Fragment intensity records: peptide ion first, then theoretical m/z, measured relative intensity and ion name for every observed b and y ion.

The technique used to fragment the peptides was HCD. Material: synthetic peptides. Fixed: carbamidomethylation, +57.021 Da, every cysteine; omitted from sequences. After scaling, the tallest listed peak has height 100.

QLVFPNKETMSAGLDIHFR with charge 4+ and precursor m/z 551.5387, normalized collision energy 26
175.1190:4% (y1)
230.1268:6% (y3++)
242.1499:13% (b2)
286.6688:19% (y4++)
322.1874:10% (y2)
341.2183:8% (b3)
344.1823:13% (y5++)
400.7243:4% (y6++)
429.2350:13% (y7++)
459.2463:17% (y3)
464.7536:12% (y8++)
502.2574:4% (y13+++)
508.2696:27% (y9++)
540.2717:6% (y14+++)
572.3303:10% (y4)
572.6226:100% (y15+++)
573.7899:13% (y10++)
621.6454:40% (y16+++)
624.3137:15% (y11++)
654.6683:13% (y17+++)
687.3573:23% (y5)
688.8350:10% (y12++)
692.3629:6% (y18+++)
752.8824:6% (y13++)
800.4413:4% (y6)
809.9039:4% (y14++)
857.4628:13% (y7)
858.4303:21% (y15++)
928.4999:4% (y8)
1015.5320:6% (y9)

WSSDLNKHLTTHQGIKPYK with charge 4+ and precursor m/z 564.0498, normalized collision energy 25
147.1128:8% (y1)
274.1186:12% (b2)
407.2289:4% (y3)
417.2476:8% (y7++)
474.9333:8% (y12+++)
586.8248:8% (y10++)
593.3406:8% (y15+++)
631.6829:8% (y16+++)
643.3668:8% (y11++)
660.6935:75% (y17+++)
689.7042:100% (y18+++)
703.0288:17% (b18+++)
705.4294:8% (y6)
710.8521:4% (b12++)
711.8962:12% (y12++)

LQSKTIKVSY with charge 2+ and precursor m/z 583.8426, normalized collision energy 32
182.0812:100% (y1)
242.1499:82% (b2)
269.1132:100% (y2)
329.1819:14% (b3)
336.2080:4% (b6++)
368.1816:7% (y3)
400.2554:5% (b7++)
419.7553:3% (y7++)
449.7896:19% (b8++)
457.2769:6% (b4)
463.2713:12% (y8++)
493.3057:19% (b9++)
496.2766:37% (y4)
527.3006:18% (y9++)
558.3246:29% (b5)
609.3607:12% (y5)
671.4086:80% (b6)
710.4083:25% (y6)
799.5036:43% (b7)
838.5033:16% (y7)
898.5720:66% (b8)
925.5353:76% (y8)
985.6041:22% (b9)
1053.5939:4% (y9)

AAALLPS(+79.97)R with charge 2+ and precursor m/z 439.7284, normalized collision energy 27
143.0815:90% (b2)
175.1190:18% (y1)
214.1186:100% (b3)
276.6307:8% (y4++)
327.2027:53% (b4)
342.1173:5% (y2)
368.6913:3% (y6++)
439.1701:36% (y3)
552.2542:61% (y4)
665.3382:32% (y5)
736.3753:40% (y6)
807.4124:4% (y7)

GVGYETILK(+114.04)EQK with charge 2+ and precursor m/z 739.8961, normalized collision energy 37
147.1128:21% (y1)
157.0972:45% (b2)
214.1186:49% (b3)
275.1714:21% (y2)
377.1819:5% (b4)
404.2140:30% (y3)
646.3519:92% (y4)
759.4359:100% (y5)
872.5200:38% (y6)
973.5677:76% (y7)
1102.6102:37% (y8)
1265.6736:6% (y9)
1322.6951:13% (y10)

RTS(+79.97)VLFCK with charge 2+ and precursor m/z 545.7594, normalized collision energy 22
147.1128:84% (y1)
258.1561:39% (b2)
307.1435:100% (y2)
392.6913:15% (b6++)
425.1544:14% (b3)
454.2119:87% (y3)
567.2960:39% (y4)
637.3069:67% (b5)
666.3643:66% (y5)
784.3753:90% (b6)
833.3627:29% (y6)
944.4059:73% (b7)

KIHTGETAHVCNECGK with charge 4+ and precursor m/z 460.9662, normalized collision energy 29
147.1128:19% (y1)
190.1263:5% (b3++)
204.1343:22% (y2)
240.6501:7% (b4++)
269.1608:5% (b5++)
280.1521:3% (b8+++)
325.8384:10% (b9+++)
333.6821:7% (b6++)
358.8612:3% (b10+++)
364.1649:40% (y3)
379.2452:31% (b3)
384.1442:11% (y6++)
384.2060:5% (b7++)
419.7245:6% (b8++)
433.6784:29% (y7++)
450.2191:5% (b12+++)
493.2075:18% (y4)
502.2079:34% (y8++)
533.8928:24% (y14+++)
537.7264:23% (y9++)
565.5840:44% (b15+++)
571.5875:32% (y15+++)
588.2502:55% (y10++)
607.2504:49% (y5)
617.8035:6% (b11++)
652.7715:37% (y11++)
674.8250:14% (b12++)
681.2823:100% (y12++)
731.8061:45% (y13++)
739.3463:11% (b13++)
767.2811:93% (y6)
838.4418:13% (b8)
866.3495:40% (y7)
1003.4084:7% (y8)